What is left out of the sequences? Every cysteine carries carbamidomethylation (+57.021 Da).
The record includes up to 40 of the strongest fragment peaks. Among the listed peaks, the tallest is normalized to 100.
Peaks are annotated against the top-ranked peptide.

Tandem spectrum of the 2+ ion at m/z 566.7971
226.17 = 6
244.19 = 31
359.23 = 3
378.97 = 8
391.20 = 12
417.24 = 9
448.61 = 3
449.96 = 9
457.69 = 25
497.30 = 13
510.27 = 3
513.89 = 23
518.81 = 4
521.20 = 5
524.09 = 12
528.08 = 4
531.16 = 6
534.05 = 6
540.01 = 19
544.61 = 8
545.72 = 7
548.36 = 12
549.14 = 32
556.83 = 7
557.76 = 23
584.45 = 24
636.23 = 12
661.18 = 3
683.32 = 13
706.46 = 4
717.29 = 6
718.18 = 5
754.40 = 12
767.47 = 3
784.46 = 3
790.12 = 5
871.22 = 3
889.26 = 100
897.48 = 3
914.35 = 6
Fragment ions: 244.19 is y2 | 497.30 is y5 | 584.45 is y6 | 683.32 is y7 | 754.40 is y8 | 914.35 is y9 | 457.69 is y9²⁺ | 378.97 is b3 | 449.96 is b4 | 549.14 is b5 | 636.23 is b6 | 790.12 is b8 | 889.26 is b9 | 226.17 is y2-H2O | 897.48 is y9-NH3 | 871.22 is b9-H2O | 521.20 is a5 | 557.76 is prec-H2O²⁺
Match: AFCAVSPGVPK
Est. probability: 99%
Runners-up: none in contention
Calculated monoisotopic mass: 1131.5747 Da | Intensity explained: 67% | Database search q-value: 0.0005 | Neutral mass: 1131.580 Da

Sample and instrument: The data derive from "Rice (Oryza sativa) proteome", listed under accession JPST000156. Taxon: Oryza sativa. The sample: material: undifferentiated cultured cells; extract: tryptic digest; fraction: IEF fraction 5. Digestion was done with trypsin. Analysis was carried out on LTQ Orbitrap. MS2 resolution: low (0.5 m/z tolerance).